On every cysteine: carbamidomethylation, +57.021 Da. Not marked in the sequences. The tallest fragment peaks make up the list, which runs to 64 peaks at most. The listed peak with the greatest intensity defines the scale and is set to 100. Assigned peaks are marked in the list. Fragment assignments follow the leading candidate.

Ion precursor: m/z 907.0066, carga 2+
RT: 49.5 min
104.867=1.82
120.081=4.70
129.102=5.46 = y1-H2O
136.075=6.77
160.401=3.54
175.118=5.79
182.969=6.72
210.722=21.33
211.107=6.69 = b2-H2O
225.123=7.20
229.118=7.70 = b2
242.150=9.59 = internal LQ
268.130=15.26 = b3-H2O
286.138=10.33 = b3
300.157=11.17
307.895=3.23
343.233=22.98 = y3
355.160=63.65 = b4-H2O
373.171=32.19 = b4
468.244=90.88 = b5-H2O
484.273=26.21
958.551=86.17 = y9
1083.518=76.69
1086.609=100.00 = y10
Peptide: (+27.99)-VTGSLQLQATDLSKPVK (40%)
Observed mass: 1811.999 Da

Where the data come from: The sample derives from Chlamydomonas reinhardtii. The sample: material: cells, membrane-enriched pellet; treatment: UV-B; time: 16 h; medium: High Salt Medium. The digesting enzyme was trypsin. Acquisition instrument: Q Exactive HF.